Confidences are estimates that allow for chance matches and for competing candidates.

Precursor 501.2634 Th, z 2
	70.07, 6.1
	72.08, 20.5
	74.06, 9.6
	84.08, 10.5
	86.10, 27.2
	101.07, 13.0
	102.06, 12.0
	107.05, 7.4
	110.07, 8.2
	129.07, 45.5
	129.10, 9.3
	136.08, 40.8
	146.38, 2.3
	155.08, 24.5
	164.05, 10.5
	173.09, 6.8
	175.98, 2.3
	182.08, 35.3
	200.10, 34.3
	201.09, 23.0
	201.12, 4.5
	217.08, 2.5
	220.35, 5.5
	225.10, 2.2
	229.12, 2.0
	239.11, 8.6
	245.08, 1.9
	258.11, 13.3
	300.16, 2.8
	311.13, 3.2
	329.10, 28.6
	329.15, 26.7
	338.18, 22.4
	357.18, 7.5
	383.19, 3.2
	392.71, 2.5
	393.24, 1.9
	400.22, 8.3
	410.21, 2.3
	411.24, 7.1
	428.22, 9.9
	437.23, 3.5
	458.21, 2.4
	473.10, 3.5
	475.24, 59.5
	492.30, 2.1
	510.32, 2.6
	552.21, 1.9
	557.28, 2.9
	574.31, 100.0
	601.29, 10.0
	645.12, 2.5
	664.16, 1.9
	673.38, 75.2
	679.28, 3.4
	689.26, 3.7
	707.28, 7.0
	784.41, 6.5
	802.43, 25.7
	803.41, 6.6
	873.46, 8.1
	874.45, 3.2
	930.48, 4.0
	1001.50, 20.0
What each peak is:
72.08  imm V
101.07  a_2
102.06  imm E
110.07  imm H
129.07  b_2
136.08  imm Y
173.09  int. AE-28
182.08  y_1
200.10  b_3
201.09  int. AE
201.12  int. EV-28
229.12  int. EV
258.11  int. GAE
300.16  int. AEV
311.13  b_4-18
329.15  b_4
338.18  y_2
357.18  int. GAEV
392.71  y_6-18^2+
393.24  int. VHR
400.22  a_5
410.21  b_5-18
428.22  b_5
437.23  y_7^2+
458.21  y_3-17
475.24  y_3
557.28  y_4-17
574.31  y_4
673.38  y_5
784.41  y_6-18
803.41  b_8-17
873.46  y_7
930.48  y_8
Candidates, best first:
  AGAEVVHRY (99%)
Chemical formula: C44H68N14O13
Theoretical neutral mass: 1000.5090 Da
Precursor mass error: +3.2 ppm
Species: Homo sapiens
Precursor neutral mass: 1000.512 Da
Stretches of unproven order: none

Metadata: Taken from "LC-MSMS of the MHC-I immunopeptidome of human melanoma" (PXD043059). The sample was taken from Homo sapiens. Sample details: extract: MHC class I immunoprecipitated peptides. The peptides under study were measured in the absence of a protease digestion step. Data acquired on orbitrap.